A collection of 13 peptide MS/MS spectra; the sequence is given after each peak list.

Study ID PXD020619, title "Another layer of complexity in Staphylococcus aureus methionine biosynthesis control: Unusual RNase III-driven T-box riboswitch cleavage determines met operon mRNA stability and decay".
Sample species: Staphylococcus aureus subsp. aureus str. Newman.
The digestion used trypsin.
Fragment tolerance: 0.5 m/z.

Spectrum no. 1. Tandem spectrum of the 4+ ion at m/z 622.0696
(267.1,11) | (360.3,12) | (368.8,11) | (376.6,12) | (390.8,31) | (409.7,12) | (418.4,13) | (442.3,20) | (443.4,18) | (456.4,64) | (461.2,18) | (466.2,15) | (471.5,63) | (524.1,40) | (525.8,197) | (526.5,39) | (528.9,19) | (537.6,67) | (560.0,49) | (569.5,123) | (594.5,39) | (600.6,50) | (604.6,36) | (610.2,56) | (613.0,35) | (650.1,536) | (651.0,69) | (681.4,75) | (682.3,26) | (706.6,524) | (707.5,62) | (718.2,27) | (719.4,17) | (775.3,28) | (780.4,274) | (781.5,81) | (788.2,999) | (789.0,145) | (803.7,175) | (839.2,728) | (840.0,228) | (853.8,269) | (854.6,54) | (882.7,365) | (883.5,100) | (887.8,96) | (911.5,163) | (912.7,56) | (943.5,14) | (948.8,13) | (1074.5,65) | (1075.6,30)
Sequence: MRTYEVMYIVRPNIEEDAKK
Assignment confidence: 90%
Bonds covered: 6 of 19; Protein match: Small ribosomal subunit protein bS6 (rpsF, A6QE47); Neutral mass: 2484.249 Da
Assigned peaks:
m/z 600.6: y10^2+
m/z 650.1: y11^2+
m/z 706.6: y12^2+
m/z 471.5: y12^3+
m/z 788.2: y13^2+
m/z 525.8: y13^3+
m/z 853.8: y14^2+
m/z 569.5: y14^3+
m/z 681.4: b5
m/z 780.4: b6
m/z 390.8: b6^2+
m/z 911.5: b7
m/z 456.4: b7^2+
m/z 1074.5: b8
m/z 594.5: b9^2+
m/z 883.5: a7
m/z 682.3: b5 isotope
m/z 781.5: b6 isotope
m/z 912.7: b7 isotope
m/z 1075.6: b8 isotope

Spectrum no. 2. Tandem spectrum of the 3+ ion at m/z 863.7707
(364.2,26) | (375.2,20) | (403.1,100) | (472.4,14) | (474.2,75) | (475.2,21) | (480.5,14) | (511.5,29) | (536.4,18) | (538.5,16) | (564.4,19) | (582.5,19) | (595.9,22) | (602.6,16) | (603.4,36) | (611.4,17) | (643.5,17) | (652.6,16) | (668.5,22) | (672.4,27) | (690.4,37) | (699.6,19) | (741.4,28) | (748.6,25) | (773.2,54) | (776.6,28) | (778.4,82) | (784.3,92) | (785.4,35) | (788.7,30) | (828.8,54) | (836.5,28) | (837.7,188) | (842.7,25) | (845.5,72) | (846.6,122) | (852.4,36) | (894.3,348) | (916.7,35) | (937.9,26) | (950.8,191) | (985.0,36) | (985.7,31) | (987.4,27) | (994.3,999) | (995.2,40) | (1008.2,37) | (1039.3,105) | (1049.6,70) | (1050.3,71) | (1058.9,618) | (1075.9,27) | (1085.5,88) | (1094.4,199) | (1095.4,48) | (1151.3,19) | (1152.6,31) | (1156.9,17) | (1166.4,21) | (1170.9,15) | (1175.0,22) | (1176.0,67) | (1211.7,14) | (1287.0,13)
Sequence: [Gln->pyro-Glu]-QQYAESLLEQLIDDGLSGEELKK
Assignment confidence: 99%
Bonds covered: 8 of 22; Protein match: Uncharacterized protein (NWMN_2002, A0A0H3K9L8); Neutral mass: 2588.290 Da
Assigned peaks:
m/z 595.9: y11^2+
m/z 837.7: y15^2+
m/z 894.3: y16^2+
m/z 950.8: y17^2+
m/z 994.3: y18^2+
m/z 1058.9: y19^2+
m/z 1094.4: y20^2+
m/z 784.3: y21^3+
m/z 403.1: b3
m/z 474.2: b4
m/z 690.4: b6
m/z 375.2: a3
m/z 778.4: y21-18^3+ or y21-17^3+
m/z 1085.5: y20-17^2+ or y20-18^2+
m/z 475.2: b4 isotope

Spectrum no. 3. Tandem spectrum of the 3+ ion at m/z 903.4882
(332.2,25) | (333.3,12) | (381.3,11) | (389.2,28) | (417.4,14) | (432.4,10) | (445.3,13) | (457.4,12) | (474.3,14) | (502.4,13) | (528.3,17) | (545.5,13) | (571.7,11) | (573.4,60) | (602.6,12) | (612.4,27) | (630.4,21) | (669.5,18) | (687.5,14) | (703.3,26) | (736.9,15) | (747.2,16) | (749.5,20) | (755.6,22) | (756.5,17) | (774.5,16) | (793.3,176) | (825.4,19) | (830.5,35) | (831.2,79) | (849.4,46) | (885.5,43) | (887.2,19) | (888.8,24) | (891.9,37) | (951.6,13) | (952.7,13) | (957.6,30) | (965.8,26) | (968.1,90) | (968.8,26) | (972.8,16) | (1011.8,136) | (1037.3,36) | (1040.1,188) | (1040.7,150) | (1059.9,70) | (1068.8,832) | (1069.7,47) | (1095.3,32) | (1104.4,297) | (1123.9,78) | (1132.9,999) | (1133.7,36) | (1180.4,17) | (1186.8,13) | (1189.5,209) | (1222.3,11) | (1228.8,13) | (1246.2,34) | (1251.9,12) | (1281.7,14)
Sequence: AFLLGAGGSTDLINAIELASQYDKLK
Assignment confidence: 90%
Bonds covered: 7 of 25; Protein match: Protein DltD (dltD, A0A0H3K6Z5); Neutral mass: 2707.443 Da
Assigned peaks:
m/z 968.1: y17^2+
m/z 1011.8: y18^2+
m/z 1040.1: y19^2+
m/z 1068.8: y20^2+
m/z 1104.4: y21^2+
m/z 1132.9: y22^2+
m/z 755.6: y22^3+
m/z 1189.5: y23^2+
m/z 793.3: y23^3+
m/z 332.2: b3
m/z 573.4: b6
m/z 630.4: b7

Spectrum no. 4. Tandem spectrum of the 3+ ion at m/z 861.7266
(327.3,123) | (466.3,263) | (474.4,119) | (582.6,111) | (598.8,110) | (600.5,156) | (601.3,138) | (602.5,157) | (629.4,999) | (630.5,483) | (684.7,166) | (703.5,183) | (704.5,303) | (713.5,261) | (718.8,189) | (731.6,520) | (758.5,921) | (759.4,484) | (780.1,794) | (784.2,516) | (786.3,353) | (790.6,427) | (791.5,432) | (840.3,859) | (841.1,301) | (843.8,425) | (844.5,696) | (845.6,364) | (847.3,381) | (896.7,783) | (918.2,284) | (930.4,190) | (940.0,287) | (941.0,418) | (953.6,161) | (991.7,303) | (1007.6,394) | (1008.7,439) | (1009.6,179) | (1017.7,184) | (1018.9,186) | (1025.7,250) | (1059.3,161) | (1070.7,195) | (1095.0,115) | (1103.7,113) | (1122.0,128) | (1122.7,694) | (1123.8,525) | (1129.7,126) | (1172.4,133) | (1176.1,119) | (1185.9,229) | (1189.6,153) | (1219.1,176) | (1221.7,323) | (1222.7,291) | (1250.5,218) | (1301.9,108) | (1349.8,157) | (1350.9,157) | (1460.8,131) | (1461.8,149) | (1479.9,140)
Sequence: IDTNSFALYSGNDDNVVEYYQR
Assignment confidence: 90%
Bonds covered: 6 of 21; Protein match: 4-hydroxy-tetrahydrodipicolinate synthase (dapA, A6QGU6); Neutral mass: 2582.158 Da
Assigned peaks:
m/z 466.3: y3
m/z 629.4: y4
m/z 758.5: y5
m/z 780.1: y13^2+
m/z 918.2: y15^2+
m/z 953.6: y16^2+
m/z 1059.3: b19^2+
m/z 1007.6: b9-18
m/z 1070.7: y8 or y18^2+
m/z 630.5: y4 isotope
m/z 759.4: y5 isotope

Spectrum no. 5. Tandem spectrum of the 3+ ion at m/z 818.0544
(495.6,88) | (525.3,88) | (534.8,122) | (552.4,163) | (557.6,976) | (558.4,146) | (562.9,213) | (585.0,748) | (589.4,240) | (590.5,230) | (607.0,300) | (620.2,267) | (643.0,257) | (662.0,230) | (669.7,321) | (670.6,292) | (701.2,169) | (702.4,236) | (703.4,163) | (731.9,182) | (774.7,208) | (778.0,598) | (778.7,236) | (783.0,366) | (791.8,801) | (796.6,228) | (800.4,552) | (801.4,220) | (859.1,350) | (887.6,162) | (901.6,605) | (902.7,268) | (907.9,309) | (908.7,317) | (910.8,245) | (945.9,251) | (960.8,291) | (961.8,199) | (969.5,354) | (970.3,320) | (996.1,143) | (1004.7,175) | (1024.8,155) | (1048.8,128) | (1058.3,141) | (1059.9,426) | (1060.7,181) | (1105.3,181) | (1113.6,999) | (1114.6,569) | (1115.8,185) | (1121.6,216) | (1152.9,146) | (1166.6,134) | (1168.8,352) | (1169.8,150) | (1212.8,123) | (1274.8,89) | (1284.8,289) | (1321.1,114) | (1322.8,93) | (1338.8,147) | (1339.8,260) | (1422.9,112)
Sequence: YIQQVMDENYPGISFDTIYR
Assignment confidence: 90%
Bonds covered: 7 of 19; Protein match: Ferric uptake regulation protein (fur, P0C1Q1); Neutral mass: 2451.141 Da
Assigned peaks:
m/z 552.4: y4
m/z 901.6: y7
m/z 1168.8: y10
m/z 585.0: y10^2+
m/z 960.8: y16^2+
m/z 1024.8: y17^2+
m/z 1121.6: b9
m/z 1284.8: b10
m/z 643.0: b10^2+
m/z 1058.3: b18^2+
m/z 796.6: y6-18
m/z 902.7: y7 isotope
m/z 1169.8: y10 isotope

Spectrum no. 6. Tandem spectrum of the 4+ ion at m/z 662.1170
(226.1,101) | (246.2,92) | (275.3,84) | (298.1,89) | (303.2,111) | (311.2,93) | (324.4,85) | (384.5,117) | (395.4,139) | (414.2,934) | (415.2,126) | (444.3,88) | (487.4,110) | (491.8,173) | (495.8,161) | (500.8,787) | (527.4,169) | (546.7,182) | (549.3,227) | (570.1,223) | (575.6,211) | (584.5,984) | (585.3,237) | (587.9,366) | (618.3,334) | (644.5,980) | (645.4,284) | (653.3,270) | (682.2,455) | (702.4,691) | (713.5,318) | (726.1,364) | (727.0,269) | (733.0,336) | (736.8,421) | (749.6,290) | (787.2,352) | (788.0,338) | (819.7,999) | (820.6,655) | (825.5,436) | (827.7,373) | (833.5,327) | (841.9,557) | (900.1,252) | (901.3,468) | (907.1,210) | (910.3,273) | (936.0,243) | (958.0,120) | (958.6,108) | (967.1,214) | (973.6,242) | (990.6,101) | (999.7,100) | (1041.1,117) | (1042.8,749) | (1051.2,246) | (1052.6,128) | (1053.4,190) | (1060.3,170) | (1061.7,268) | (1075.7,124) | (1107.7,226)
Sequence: VKDYVDIVEIGTPIIYNEGLPAVK
Assignment confidence: 90%
Bonds covered: 11 of 23; Protein match: 3-hexulose-6-phosphate synthase (SAV0570, Q99W39); Neutral mass: 2644.439 Da
Assigned peaks:
m/z 246.2: y2
m/z 414.2: y4
m/z 527.4: y5
m/z 584.5: y6
m/z 713.5: y7
m/z 827.7: y8
m/z 990.6: y9
m/z 736.8: y14^2+
m/z 907.1: y17^2+
m/z 303.2: b5^2+
m/z 833.5: b7
m/z 1061.7: b9
m/z 587.9: b10^2+
m/z 910.3: b16^2+
m/z 967.1: b17^2+
m/z 1060.3: b19^2+
m/z 702.4: b6-18
m/z 819.7: b15-18^2+
m/z 1051.2: b19-18^2+
m/z 1107.7: b20-18^2+
m/z 415.2: y4 isotope
m/z 585.3: y6 isotope

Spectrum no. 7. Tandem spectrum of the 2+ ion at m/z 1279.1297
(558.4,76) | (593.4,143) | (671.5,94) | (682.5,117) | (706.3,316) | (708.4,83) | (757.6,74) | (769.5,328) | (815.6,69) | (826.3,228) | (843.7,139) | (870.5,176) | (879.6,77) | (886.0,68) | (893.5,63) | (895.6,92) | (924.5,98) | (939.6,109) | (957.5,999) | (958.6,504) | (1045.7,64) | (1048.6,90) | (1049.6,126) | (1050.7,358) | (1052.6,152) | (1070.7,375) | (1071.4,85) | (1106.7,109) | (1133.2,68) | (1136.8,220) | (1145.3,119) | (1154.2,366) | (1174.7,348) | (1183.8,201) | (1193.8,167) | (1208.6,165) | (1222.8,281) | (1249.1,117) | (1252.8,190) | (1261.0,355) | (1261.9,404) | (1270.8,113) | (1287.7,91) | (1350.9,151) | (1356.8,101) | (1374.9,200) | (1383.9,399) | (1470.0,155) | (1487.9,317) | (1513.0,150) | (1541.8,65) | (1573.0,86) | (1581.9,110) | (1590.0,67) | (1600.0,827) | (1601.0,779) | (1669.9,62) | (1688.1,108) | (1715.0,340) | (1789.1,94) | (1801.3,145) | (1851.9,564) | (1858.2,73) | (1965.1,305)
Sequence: LHLNDLHDSEISLISTSGTFSDR
Assignment confidence: 99%
Bonds covered: 15 of 22; Protein match: UPF0355 protein SAV0387 (SAV0387, Q99WJ2); Neutral mass: 2556.245 Da
Assigned peaks:
m/z 682.5: y6
m/z 769.5: y7
m/z 870.5: y8
m/z 957.5: y9
m/z 1070.7: y10
m/z 1183.8: y11
m/z 1383.9: y13
m/z 1513.0: y14
m/z 1600.0: y15
m/z 1715.0: y16
m/z 1851.9: y17
m/z 1965.1: y18
m/z 1154.2: y21^2+
m/z 1222.8: y22^2+
m/z 593.4: b5
m/z 706.3: b6
m/z 843.7: b7
m/z 1045.7: b9
m/z 1174.7: b10
m/z 1287.7: b11
m/z 1374.9: b12
m/z 1487.9: b13
m/z 1688.1: b15
m/z 1789.1: b16
m/z 939.6: y9-18
m/z 1052.6: y10-18
m/z 1252.8: y12-18
m/z 1581.9: y15-18
m/z 1145.3: y21-18^2+
m/z 1356.8: b12-18
m/z 1470.0: b13-18
m/z 1669.9: b15-18
m/z 886.0: b16-18^2+
m/z 1858.2: b17-18
m/z 815.6: a7
m/z 1573.0: a14

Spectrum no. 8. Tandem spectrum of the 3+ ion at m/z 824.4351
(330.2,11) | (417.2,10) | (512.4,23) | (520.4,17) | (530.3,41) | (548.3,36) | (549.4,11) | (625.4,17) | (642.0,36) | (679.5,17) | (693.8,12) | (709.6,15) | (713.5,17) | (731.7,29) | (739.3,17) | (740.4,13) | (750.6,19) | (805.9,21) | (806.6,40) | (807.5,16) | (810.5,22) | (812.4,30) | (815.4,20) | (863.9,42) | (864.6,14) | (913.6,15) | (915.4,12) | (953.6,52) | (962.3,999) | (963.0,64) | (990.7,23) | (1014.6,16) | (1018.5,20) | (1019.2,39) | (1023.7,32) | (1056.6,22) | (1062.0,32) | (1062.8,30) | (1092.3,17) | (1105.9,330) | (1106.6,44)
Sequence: VGKGVANGAIAGLNGMIDGINSLSDK
Assignment confidence: 90%
Bonds covered: 4 of 25; Protein match: lysostaphin (SAP040A_025, D2J8A7); Neutral mass: 2470.283 Da
Assigned peaks:
m/z 512.4: b6
m/z 962.3: b21^2+
m/z 1062.0: b23^2+
m/z 1105.9: b24^2+
m/z 815.4: y8-18
m/z 1056.6: y22-18^2+

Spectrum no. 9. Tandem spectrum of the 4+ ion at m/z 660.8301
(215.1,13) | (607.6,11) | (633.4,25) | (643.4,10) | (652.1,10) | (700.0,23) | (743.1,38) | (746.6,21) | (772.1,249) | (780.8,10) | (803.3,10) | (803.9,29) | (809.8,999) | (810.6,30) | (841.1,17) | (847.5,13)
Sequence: TLLSEAEFRDYYDKYPGQFVAK
Assignment confidence: 90%
Bonds covered: 6 of 21; Neutral mass: 2639.291 Da
Assigned peaks:
m/z 746.6: y7
m/z 633.4: y15^3+
m/z 700.0: y17^3+
m/z 743.1: y18^3+
m/z 772.1: y19^3+
m/z 809.8: y20^3+

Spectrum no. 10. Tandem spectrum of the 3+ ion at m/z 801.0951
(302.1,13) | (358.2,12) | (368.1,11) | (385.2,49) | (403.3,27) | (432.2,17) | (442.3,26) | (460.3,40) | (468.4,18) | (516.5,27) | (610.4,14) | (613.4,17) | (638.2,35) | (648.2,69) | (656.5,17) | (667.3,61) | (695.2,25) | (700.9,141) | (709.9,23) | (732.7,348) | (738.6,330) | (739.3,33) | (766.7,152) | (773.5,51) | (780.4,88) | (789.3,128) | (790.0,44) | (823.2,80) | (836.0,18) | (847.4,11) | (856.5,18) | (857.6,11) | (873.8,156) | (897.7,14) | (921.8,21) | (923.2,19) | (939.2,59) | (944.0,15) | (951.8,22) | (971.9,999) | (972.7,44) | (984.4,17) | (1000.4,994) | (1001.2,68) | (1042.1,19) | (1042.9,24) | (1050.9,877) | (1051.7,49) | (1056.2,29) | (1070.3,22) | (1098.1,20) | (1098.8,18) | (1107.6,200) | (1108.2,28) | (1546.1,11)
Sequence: GMLTGPVTILNWSFERVDLPR
Assignment confidence: 99%
Bonds covered: 10 of 20; Protein match: 5-methyltetrahydropteroyltriglutamate--homocysteine methyltransferase (metE, A6QE38); Neutral mass: 2400.263 Da
Assigned peaks:
m/z 516.5: y8^2+
m/z 709.9: y11^2+
m/z 766.7: y12^2+
m/z 823.2: y13^2+
m/z 873.8: y14^2+
m/z 971.9: y16^2+
m/z 648.2: y16^3+
m/z 1000.4: y17^2+
m/z 667.3: y17^3+
m/z 1050.9: y18^2+
m/z 1107.6: y19^2+
m/z 738.6: y19^3+
m/z 403.3: b4
m/z 460.3: b5
m/z 951.8: b17^2+
m/z 732.7: y19-18^3+
m/z 442.3: b5-18
m/z 739.3: b8-18
m/z 700.9: y18^3+ or y11-18^2+

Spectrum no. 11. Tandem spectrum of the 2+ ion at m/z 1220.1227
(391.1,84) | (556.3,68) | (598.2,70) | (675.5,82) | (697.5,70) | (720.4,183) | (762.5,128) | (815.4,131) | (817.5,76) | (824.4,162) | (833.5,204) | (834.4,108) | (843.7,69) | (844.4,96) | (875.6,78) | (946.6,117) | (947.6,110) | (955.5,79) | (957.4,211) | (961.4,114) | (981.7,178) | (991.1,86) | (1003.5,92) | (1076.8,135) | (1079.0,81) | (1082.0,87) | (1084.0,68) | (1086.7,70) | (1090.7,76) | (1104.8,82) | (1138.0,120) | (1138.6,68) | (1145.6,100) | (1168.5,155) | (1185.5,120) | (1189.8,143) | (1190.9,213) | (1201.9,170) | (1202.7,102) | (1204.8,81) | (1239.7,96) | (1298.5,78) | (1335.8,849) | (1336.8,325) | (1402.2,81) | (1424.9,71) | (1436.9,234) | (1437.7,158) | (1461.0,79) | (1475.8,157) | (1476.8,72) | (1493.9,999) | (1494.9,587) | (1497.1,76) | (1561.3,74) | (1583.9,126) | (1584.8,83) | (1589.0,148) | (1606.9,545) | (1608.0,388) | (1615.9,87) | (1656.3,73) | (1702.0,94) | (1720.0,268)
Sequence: AMAADFLILGTPNYHGSYSGILK
Assignment confidence: 90%
Bonds covered: 8 of 22; Neutral mass: 2438.231 Da
Assigned peaks:
m/z 824.4: y8
m/z 961.4: y9
m/z 1335.8: y12
m/z 1436.9: y13
m/z 1493.9: y14
m/z 1606.9: y15
m/z 1720.0: y16
m/z 720.4: b7
m/z 833.5: b8
m/z 946.6: b9
m/z 1003.5: b10
m/z 1104.8: b11
m/z 1615.9: b15
m/z 1090.7: b21^2+
m/z 1475.8: y14-18
m/z 1589.0: y15-18
m/z 1702.0: y16-18
m/z 981.7: y18-18^2+
m/z 815.4: b8-18
m/z 1086.7: b11-18
m/z 1461.0: b14-18
m/z 834.4: b8 isotope
m/z 1336.8: y12 isotope
m/z 1494.9: y14 isotope
m/z 1608.0: y15 isotope

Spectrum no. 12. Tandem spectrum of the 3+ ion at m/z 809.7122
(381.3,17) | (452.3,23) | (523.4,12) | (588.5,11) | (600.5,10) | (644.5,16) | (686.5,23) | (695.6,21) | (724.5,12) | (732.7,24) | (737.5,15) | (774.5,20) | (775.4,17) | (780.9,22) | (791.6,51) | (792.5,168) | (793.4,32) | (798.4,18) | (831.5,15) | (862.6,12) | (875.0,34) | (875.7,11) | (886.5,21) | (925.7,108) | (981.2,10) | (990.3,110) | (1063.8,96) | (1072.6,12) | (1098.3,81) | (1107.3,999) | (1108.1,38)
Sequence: TISFETSTSSVSKGESLYDTC[Carbamidomethyl]K
Assignment confidence: 99%
Bonds covered: 8 of 21; Protein match: Aspartate carbamoyltransferase catalytic subunit (pyrB, A6QGA1); Neutral mass: 2426.115 Da
Assigned peaks:
m/z 686.5: y5
m/z 886.5: y7
m/z 780.9: y14^2+
m/z 875.0: y16^2+
m/z 925.7: y17^2+
m/z 990.3: y18^2+
m/z 1063.8: y19^2+
m/z 1107.3: y20^2+
m/z 1098.3: y20-18^2+

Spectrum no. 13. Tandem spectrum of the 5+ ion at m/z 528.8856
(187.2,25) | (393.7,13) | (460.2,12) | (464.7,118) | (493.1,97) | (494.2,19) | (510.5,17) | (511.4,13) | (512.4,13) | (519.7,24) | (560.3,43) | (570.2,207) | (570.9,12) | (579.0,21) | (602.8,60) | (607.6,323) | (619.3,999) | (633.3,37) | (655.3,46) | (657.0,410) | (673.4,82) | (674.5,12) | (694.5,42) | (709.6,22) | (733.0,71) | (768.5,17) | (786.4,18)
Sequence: TIDDDLLFDIARGNKDHVASALIK
Assignment confidence: 90%
Bonds covered: 5 of 23; Protein match: 5-methyltetrahydropteroyltriglutamate--homocysteine methyltransferase (metE, A6QE38); Neutral mass: 2639.392 Da
Assigned peaks:
m/z 570.2: y16^3+
m/z 619.3: y17^3+
m/z 657.0: y18^3+
m/z 694.5: y19^3+
m/z 733.0: y20^3+
m/z 560.3: b5
m/z 673.4: b6
m/z 655.3: b6-18
m/z 464.7: y13-18^3+ or y13-17^3+
m/z 674.5: b6 isotope